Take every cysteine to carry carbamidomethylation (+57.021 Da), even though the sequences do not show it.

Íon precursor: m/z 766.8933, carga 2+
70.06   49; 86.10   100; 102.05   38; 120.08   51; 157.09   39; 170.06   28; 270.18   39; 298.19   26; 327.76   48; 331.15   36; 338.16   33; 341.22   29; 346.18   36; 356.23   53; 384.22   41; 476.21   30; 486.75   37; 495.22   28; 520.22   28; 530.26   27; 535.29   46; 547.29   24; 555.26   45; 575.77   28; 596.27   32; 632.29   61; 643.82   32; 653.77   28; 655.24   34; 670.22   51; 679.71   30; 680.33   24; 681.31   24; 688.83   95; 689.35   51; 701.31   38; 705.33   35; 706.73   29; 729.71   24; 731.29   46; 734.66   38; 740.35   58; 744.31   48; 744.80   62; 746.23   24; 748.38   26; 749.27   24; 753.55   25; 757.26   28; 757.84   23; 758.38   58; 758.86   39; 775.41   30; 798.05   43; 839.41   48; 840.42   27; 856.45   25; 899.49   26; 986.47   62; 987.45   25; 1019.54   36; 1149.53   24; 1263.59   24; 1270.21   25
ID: GVLNYFVANHENR, probability 0.90
Precursor mass error: +12.3 ppm | Bonds covered: 7 of 12 | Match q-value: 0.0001 | Protein's organism: Haloferax mediterranei | Precursor neutral mass: 1531.772 Da
Peak labels: 555.26: y4 | 740.35: y6 +AN | 839.41: y7 +V | 986.47: y8 +F | 1149.53: y9 +Y | 1263.59: y10 +N | 632.29: y10^2+ | 688.83: y11^2+ +L | 270.18: b3 +GVL | 384.22: b4 +N | 547.29: b5 +Y | 680.33: y11-17^2+ | 530.26: b5-17 | 775.41: b7-18 | 356.23: a4 | 758.38: prec-17^2+ | 86.10: imm(L/I) | 102.05: imm(E) | 120.08: imm(F)

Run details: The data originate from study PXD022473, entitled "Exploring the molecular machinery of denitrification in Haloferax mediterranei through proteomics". Species of origin: Haloferax mediterranei ATCC 33500. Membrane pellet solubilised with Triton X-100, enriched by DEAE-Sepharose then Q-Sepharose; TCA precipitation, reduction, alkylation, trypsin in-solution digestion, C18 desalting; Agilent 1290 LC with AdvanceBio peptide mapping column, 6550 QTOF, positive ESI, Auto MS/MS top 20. The sample: strain: R-4 (ATCC 33500); material: membrane fraction (detergent micelles); genotype: wild type; treatment: anaerobic with 50 mM nitrate (denitrifying); time: 6 days anaerobic incubation; medium: 20% salt water with 0.5% yeast extract; extract: Triton X-100 solubilised membrane proteins; method: reversed-phase peptide LC, positive ESI QTOF, Auto MS/MS. The proteins were cleaved with trypsin. Which fragmentation method? CID.